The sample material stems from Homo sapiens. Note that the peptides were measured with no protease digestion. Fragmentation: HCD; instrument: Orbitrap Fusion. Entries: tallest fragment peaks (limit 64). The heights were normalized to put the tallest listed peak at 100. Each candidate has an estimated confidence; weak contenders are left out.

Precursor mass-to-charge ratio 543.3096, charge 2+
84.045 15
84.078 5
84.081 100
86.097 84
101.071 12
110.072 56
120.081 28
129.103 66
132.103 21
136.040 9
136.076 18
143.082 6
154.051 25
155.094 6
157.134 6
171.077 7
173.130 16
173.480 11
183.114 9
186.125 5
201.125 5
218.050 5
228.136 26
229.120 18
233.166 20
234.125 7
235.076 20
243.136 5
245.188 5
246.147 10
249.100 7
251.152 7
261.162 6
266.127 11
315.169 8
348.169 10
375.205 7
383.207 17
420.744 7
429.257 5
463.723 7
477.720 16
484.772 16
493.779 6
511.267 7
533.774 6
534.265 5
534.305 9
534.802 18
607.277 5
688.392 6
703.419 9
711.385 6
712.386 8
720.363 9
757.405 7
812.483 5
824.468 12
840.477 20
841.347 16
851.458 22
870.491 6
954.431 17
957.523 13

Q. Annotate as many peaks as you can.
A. 84.08 imm K-NH3, 86.10 imm L/I, 110.07 imm H, 120.08 imm F, 228.14 y2-H2O, 840.48 b7, 534.80 p-NH3²⁺, 229.12 y2-NH3, 383.21 y3, 484.77 b8²⁺, 84.05 imm Q-NH3, 957.52 y8, 101.07 imm Q, 246.15 y2, 534.31 p-H2O²⁺, 703.42 b6, 315.17 internal SIN, 375.21 internal INF, 757.41 y6, 420.74 b7²⁺, 870.49 y7, 812.48 a7

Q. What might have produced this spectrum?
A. KSINFLHQV
Confidence: firm
Other contenders: n/a
Likely interfering peptide: SM(ox)YGKEELL, charge 2, m/z 543.26; its peaks: 132.10 y1, 235.08 b2, 245.19 y2, 688.39 y6, 841.35 b7, 851.46 y7, 954.43 b8